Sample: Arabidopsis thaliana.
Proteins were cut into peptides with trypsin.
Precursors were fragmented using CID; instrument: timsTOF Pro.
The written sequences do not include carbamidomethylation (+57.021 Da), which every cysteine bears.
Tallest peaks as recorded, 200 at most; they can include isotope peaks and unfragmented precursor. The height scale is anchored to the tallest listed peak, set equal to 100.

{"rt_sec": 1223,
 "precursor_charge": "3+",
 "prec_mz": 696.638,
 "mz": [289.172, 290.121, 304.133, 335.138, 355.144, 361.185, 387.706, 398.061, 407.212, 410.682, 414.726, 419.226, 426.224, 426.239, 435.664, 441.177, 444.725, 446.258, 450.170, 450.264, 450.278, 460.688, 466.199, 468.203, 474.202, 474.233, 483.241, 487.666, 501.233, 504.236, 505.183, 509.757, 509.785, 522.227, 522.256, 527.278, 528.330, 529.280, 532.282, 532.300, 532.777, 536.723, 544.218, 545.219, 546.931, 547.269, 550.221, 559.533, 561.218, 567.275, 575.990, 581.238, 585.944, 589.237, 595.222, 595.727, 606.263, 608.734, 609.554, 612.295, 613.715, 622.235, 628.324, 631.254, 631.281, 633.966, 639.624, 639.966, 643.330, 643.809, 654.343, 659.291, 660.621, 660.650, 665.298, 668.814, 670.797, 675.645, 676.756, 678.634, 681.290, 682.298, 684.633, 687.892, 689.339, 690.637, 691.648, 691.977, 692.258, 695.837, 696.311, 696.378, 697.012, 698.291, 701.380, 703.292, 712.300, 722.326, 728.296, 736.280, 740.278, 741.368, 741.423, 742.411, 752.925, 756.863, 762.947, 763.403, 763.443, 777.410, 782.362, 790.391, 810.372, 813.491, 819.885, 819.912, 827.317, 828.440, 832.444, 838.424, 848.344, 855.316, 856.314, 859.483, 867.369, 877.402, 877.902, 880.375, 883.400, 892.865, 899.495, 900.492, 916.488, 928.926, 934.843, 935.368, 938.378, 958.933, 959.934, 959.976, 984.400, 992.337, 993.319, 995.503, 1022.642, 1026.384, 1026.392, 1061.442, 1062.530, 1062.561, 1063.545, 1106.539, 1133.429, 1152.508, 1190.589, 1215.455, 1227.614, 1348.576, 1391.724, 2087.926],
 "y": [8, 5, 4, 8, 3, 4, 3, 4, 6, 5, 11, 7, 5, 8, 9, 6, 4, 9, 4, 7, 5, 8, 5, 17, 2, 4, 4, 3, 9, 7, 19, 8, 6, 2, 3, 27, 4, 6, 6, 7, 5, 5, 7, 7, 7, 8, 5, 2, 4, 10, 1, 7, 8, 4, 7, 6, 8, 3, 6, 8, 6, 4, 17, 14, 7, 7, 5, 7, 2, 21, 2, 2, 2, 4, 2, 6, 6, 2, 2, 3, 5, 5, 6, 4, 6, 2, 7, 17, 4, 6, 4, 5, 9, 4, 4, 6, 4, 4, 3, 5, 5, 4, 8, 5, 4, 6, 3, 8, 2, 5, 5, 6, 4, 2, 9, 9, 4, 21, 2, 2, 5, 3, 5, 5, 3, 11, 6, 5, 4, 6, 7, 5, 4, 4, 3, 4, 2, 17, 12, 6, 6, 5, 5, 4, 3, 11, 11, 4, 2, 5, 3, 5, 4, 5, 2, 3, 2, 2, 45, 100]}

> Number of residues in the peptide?
The peptide has 18 residues.

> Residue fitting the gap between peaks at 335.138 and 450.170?
The match is aspartate (D): gap 115.032, residue mass 115.027.

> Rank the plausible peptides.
{"GNYDKCQCYASLTTHGGR": 0.99}

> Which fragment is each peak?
{"2087.926": "parent", "527.278": "y5", "828.440": "y8", "505.183": "b8-17^2", "628.324": "y6", "958.933": "y16^2", "414.726": "y8^2", "1026.384": "b8", "877.402": "y15^2", "819.885": "y14^2", "335.138": "b3", "595.222": "b9^2", "595.727": "b9^2+i", "877.902": "y15^2+i", "426.224": "y4", "848.344": "b7-18", "639.624": "y16^3", "450.170": "b4", "622.235": "b10-17^2", "1062.530": "y10", "690.637": "parent-18^3"}